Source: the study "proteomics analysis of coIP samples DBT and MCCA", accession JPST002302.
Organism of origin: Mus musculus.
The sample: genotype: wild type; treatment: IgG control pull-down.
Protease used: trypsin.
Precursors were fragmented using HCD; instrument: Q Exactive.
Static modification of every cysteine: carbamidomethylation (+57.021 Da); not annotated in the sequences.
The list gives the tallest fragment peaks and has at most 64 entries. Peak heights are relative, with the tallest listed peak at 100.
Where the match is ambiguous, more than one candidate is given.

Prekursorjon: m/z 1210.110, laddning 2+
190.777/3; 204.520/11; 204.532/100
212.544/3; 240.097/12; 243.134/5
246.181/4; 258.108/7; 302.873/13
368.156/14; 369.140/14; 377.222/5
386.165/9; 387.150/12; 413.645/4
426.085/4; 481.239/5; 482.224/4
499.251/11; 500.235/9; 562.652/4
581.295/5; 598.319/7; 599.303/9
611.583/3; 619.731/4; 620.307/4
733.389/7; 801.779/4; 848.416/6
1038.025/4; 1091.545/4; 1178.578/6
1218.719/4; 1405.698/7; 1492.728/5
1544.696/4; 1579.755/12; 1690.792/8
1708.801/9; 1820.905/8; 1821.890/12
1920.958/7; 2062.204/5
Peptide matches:
  EQQIVIQ[Deamidated]SSGGLSKDDIENMVK [95%]
PTMs: deamidation on Q7
Chemical formula: C101H171N27O39S
Monoisotopic mass: 2418.1948 Da
Matched intensity: 48%
Backbone bonds with an ion: 15 of 21
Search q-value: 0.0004
From protein: Stress-70 protein, mitochondrial (Hspa9, P38647)
Species: Mus musculus
Observed mass: 2418.205 Da
Residues the ladder does not order: E1-Q2, G10-L12, K14-D15, E18-N19, V21-K22
Matched peaks:
190.777/3 "?"; 204.520/11 "?"; 204.532/100 "?"
212.544/3 "?"; 240.097/12 "b2-H2O+"; 243.134/5 "internal-IQ[Deamidated]"
246.181/4 "y2+"; 258.108/7 "b2+"; 302.873/13 "?"
368.156/14 "b3-H2O+"; 369.140/14 "b3-NH3+"; 377.222/5 "y3+"
386.165/9 "b3+"; 387.150/12 "?"; 413.645/4 "?"
426.085/4 "?"; 481.239/5 "b4-H2O+"; 482.224/4 "b4-NH3+"
499.251/11 "b4+"; 500.235/9 "?"; 562.652/4 "?"
581.295/5 "b5-NH3+"; 598.319/7 "b5+"; 599.303/9 "?"
611.583/3 "?"; 619.731/4 "?"; 620.307/4 "y5+"
733.389/7 "y6+"; 801.779/4 "?"; 848.416/6 "y7+"
1038.025/4 "?"; 1091.545/4 "y9+"; 1178.578/6 "y10+"
1218.719/4 "?"; 1405.698/7 "y13+"; 1492.728/5 "y14+"
1544.696/4 "?"; 1579.755/12 "y15+"; 1690.792/8 "y16-H2O+"
1708.801/9 "y16+"; 1820.905/8 "?"; 1821.890/12 "y17+"
1920.958/7 "y18+"; 2062.204/5 "?"